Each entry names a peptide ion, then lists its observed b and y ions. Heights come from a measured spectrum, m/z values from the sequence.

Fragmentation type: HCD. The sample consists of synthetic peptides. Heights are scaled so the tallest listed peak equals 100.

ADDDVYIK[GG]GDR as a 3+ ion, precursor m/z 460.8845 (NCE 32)
BEGIN PEAKS
175.119/23 (y1)
187.071/25 (b2)
290.146/4 (y2)
295.156/9 (y4^2)
302.098/8 (b3)
347.167/71 (y3)
351.698/16 (y5^2)
433.230/13 (y6^2)
482.764/2 (y7^2)
516.194/10 (b5)
589.305/100 (y4)
679.257/4 (b6)
702.389/64 (y5)
865.453/83 (y6)
964.521/10 (y7)
1079.548/3 (y8)
END PEAKS

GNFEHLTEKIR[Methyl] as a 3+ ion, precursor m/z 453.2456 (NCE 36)
BEGIN PEAKS
172.072/27 (b2)
189.135/44 (y1)
302.219/44 (y2)
319.140/3 (b3)
330.706/6 (y5^2)
387.248/6 (y6^2)
430.314/39 (y3)
455.777/59 (y7^2)
520.298/12 (y8^2)
559.356/35 (y4)
593.833/12 (y9^2)
660.404/100 (y5)
773.488/69 (y6)
910.547/11 (y7)
END PEAKS

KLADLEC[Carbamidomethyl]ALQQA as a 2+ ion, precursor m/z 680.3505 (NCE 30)
BEGIN PEAKS
218.114/65 (y2)
242.186/3 (b2)
313.223/11 (b3)
335.692/2 (b6^2)
346.172/22 (y3)
415.707/9 (b7^2)
428.250/13 (b4)
451.226/21 (b8^2)
459.256/4 (y4)
507.768/9 (b9^2)
530.293/2 (y5)
541.334/19 (b5)
571.797/8 (b10^2)
635.827/13 (b11^2)
670.377/26 (b6)
690.324/3 (y6)
819.367/1 (y7)
830.408/22 (b7)
901.445/100 (b8)
1014.529/96 (b9)
1142.587/57 (b10)
END PEAKS

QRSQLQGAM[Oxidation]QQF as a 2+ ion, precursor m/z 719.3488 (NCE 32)
BEGIN PEAKS
166.086/17 (y1)
285.167/15 (b2)
294.145/16 (y2)
371.204/4 (b6^2)
372.199/7 (b3)
399.714/11 (b7^2)
422.203/7 (y3)
435.233/14 (b8^2)
500.258/31 (b4)
508.751/12 (b9^2)
569.239/6 (y4)
572.780/9 (b10^2)
613.342/45 (b5)
636.809/5 (b11^2)
741.400/100 (b6)
798.422/30 (b7)
869.459/86 (b8)
1016.494/58 (b9)
1144.553/31 (b10)
END PEAKS

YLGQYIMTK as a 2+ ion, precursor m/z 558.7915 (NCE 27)
BEGIN PEAKS
147.113/6 (y1)
248.160/4 (y2)
277.155/19 (b2)
334.176/3 (b3)
379.201/7 (y3)
462.235/3 (b4)
477.260/3 (y8^2)
492.285/4 (y4)
625.298/1 (b5)
655.348/9 (y5)
783.407/5 (y6)
840.428/100 (y7)
953.512/15 (y8)
END PEAKS

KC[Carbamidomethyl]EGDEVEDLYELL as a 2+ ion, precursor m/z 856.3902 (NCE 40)
BEGIN PEAKS
132.102/37 (y1)
245.186/56 (y2)
289.133/11 (b2)
374.229/3 (y3)
409.671/5 (b7^2)
418.175/13 (b3)
474.192/7 (b8^2)
475.197/7 (b4)
531.706/7 (b9^2)
590.224/28 (b5)
719.266/57 (b6)
818.335/54 (b7)
947.378/24 (b8)
1062.404/100 (b9)
1175.489/33 (b10)
1338.552/4 (b11)
END PEAKS

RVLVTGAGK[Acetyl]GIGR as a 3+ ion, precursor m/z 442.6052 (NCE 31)
BEGIN PEAKS
175.119/10 (y1)
232.140/17 (y2)
286.679/10 (y5^2)
315.190/3 (y6^2)
345.224/9 (y3)
369.261/22 (b3)
402.246/100 (y4)
468.329/21 (b4)
491.296/2 (b10^2)
569.377/3 (b5)
572.352/17 (y5)
626.398/43 (b6)
629.373/53 (y6)
697.436/10 (b7)
700.410/7 (y7)
754.457/11 (b8)
757.432/18 (y8)
858.479/2 (y9)
981.584/3 (b10)
END PEAKS

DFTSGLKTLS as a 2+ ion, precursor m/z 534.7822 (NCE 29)
BEGIN PEAKS
106.050/34 (y1)
219.134/17 (y2)
263.103/91 (b2)
320.182/3 (y3)
353.211/2 (y7^2)
364.150/34 (b3)
403.735/12 (y8^2)
425.719/5 (b8^2)
448.277/31 (y4)
451.182/2 (b4)
482.261/3 (b9^2)
508.204/3 (b5)
561.361/13 (y5)
618.382/52 (y6)
621.288/9 (b6)
705.414/78 (y7)
749.383/6 (b7)
806.462/100 (y8)
850.430/48 (b8)
963.515/15 (b9)
END PEAKS

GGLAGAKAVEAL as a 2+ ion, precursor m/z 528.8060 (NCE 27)
BEGIN PEAKS
132.102/70 (y1)
203.139/73 (y2)
228.134/67 (b3)
299.171/44 (b4)
332.182/10 (y3)
356.193/6 (b5)
363.219/3 (b9^2)
415.243/2 (y9^2)
427.230/8 (b6)
427.740/20 (b10^2)
431.250/3 (y4)
463.259/25 (b11^2)
471.785/4 (y10^2)
502.287/2 (y5)
555.325/4 (b7)
626.362/14 (b8)
630.382/13 (y6)
701.419/12 (y7)
725.430/38 (b9)
758.441/93 (y8)
829.478/54 (y9)
854.473/100 (b10)
925.510/70 (b11)
END PEAKS

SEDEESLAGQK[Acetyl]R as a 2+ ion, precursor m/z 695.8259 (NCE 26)
BEGIN PEAKS
175.119/8 (y1)
217.082/21 (b2)
332.109/20 (b3)
345.224/12 (y2)
461.151/19 (b4)
473.283/10 (y3)
530.305/97 (y4)
587.789/4 (y10^2)
590.194/12 (b5)
601.342/100 (y5)
677.226/9 (b6)
714.426/35 (y6)
790.310/6 (b7)
801.458/67 (y7)
861.347/8 (b8)
930.500/33 (y8)
1046.427/1 (b10)
1059.543/13 (y9)
1174.570/25 (y10)
1216.533/2 (b11)
END PEAKS